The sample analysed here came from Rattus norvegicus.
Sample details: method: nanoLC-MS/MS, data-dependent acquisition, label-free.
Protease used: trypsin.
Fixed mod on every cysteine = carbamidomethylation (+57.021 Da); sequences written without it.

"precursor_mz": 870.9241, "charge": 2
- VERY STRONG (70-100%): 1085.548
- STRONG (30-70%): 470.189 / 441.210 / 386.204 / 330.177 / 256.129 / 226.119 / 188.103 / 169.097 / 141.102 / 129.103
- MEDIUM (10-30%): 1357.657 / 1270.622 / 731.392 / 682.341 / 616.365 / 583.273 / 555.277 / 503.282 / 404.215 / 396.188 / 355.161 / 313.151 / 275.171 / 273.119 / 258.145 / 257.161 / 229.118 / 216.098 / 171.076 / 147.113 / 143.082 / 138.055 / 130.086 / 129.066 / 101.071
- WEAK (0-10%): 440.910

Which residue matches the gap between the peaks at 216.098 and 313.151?
The observed gap, 97.053, agrees with the residue mass of proline (P), 97.053.

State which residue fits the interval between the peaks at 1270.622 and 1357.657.
The gap amounts to 87.035; the matching residue is serine (S) at residue mass 87.032.

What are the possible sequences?
- NTPASGQPQEDLVEQK (prob. 99%)

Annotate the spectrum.
101.071 is immonium Q; 129.103 is y1-H2O; 130.086 is y1-NH3; 141.102 is internal PA-CO; 147.113 is y1; 169.097 is internal PA; 188.103 is a2; 216.098 is b2; 226.119 is internal QP; 229.118 is internal DL; 256.129 is internal PAS; 257.161 is y2-H2O; 258.145 is y2-NH3; 273.119 is internal SGQ; 275.171 is y2; 313.151 is b3; 355.161 is internal PQE; 386.204 is y3-H2O; 404.215 is y3; 441.210 is internal PASGQ; 470.189 is internal PQED; 503.282 is y4; 583.273 is internal PQEDL; 616.365 is y5; 682.341 is internal PQEDLV; 731.392 is y6; 1085.548 is y9; 1270.622 is y11; 1357.657 is y12

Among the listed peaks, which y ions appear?
y1, y2, y3, y4, y5, y6, y9, y11 and y12.